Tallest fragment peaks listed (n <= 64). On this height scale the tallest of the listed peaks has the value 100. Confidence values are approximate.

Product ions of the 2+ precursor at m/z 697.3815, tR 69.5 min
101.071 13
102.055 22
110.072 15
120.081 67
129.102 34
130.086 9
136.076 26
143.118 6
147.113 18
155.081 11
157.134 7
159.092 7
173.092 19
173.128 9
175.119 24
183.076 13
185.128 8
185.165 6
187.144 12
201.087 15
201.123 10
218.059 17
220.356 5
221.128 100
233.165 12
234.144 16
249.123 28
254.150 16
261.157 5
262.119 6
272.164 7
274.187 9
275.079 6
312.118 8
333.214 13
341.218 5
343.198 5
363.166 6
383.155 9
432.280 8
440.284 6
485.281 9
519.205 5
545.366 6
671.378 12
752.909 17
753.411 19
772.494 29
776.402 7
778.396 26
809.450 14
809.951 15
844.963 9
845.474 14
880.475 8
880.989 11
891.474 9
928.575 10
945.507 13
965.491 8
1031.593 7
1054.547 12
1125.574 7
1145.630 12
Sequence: TFNCGVGAVLVVSK
Chance of being right: 99%
Modifications: none; Chemical formula: C62H104N16O18S; Calculated monoisotopic mass: 1392.7435 Da; Bonds covered: 9 of 13; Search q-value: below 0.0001; Taxon: Homo sapiens; Observed mass: 1392.748 Da
Fragment matches: y1+ +K 147.11, y2+ +S 234.14, y3+ +V 333.21, y4+ +V 432.28, y5+ +L 545.37, y8+ +GAV 772.49, y10+ +GV 928.58, y11+ +C 1031.59, y12+ +N 1145.63, b2+ +TF 249.12, b3+ +N 363.17, y1-H2O+ 129.10, y1-NH3+ 130.09, a2+ 221.13, int(NCG) 275.08, int(GAVL) 341.22, immonium F 120.08

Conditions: Sample source (organism): Homo sapiens. Sample details: strain: HEK293; material: cell lysate; extract: GFP-Trap affinity pull-down. The digest was prepared with trypsin. Fragmentation: HCD; instrument: Q Exactive HF-X.